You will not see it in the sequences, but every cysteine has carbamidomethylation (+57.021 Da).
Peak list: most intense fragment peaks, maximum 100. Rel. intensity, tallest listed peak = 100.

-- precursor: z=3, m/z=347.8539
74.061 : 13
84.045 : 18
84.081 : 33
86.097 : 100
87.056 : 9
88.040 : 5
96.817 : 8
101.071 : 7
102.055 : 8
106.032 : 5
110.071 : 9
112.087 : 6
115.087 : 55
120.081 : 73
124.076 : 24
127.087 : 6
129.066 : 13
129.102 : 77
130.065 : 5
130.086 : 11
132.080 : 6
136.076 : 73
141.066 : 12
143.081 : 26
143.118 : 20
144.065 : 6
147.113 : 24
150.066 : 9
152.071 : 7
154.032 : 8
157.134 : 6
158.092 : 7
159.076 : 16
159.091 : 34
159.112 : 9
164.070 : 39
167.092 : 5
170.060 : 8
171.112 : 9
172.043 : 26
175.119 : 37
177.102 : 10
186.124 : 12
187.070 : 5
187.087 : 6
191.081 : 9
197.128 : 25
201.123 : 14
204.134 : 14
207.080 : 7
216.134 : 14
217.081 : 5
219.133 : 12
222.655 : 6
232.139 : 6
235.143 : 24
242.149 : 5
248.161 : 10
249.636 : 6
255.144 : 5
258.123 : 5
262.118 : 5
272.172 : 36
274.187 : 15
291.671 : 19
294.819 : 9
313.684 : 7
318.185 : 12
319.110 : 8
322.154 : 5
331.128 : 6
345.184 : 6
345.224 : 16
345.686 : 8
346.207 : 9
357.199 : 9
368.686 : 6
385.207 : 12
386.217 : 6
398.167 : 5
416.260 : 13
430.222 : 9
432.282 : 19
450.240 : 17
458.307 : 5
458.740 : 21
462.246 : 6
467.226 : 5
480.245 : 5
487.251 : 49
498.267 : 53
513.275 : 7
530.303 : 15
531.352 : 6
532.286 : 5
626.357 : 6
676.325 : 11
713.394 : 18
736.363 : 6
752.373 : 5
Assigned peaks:
ion	m/z
y_1	175.119
y_2	272.172
y_4	498.267
y_4++	249.636
y_5	626.357
y_5++	313.684
y_6	713.394
y_6++	357.199
y_7++	450.240
b_2	143.081
y_1-NH3	158.092
y_2-NH3	255.144
b_7-H2O	752.373
a_2	115.087
immonium E-H2O	84.045
immonium K-NH3	84.081
immonium E	102.055
immonium R-NH3	112.087
immonium W	159.091
What it could be:
#1 AAWSKPEPR | 99%
Calculated monoisotopic mass: 1040.5403 Da; Error: -0.4 ppm; Observed mass: 1040.540 Da

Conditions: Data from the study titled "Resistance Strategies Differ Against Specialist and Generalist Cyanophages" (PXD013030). The peptides come from proteins digested with trypsin. How were the spectra acquired? On Q Exactive, using HCD.